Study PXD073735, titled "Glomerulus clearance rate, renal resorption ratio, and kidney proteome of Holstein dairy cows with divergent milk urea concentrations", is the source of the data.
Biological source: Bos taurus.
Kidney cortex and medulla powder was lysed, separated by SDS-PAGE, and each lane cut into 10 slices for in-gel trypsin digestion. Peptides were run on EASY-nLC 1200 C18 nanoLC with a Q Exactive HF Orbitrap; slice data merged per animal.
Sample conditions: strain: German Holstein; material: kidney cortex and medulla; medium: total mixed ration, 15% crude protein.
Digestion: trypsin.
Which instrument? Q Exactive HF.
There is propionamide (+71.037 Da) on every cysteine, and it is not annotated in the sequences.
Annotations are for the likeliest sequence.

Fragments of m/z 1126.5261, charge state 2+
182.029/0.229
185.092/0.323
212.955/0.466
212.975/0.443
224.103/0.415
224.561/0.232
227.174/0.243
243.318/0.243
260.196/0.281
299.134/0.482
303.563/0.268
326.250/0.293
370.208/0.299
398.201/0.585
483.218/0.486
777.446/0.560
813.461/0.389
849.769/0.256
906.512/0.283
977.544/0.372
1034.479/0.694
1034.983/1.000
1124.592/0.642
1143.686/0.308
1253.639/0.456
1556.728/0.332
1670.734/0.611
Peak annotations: 260.196 (y2 +LK); 777.446 (y6); 1124.592 (y9 +FAE); 1253.639 (y10 +E); 1556.728 (y12 +CE); 1034.479 (y18^2); 185.092 (b2 +[+42.0106]-AA); 483.218 (b6); 299.134 (int. PSGG); 398.201 (int. PSGGV); 1034.983 (y18^2+i)
Likeliest peptide: [+42.0106]-AAPSGGVNCEEFAEFQELLK, 90%
Mods: acetylation on the N-terminus
Elemental formula: C99H150N24O34S
Monoisotopic mass: 2251.0467 Da
Precursor mass error: -4.0 ppm
Matched intensity: 52%
Bonds covered: 7 of 19
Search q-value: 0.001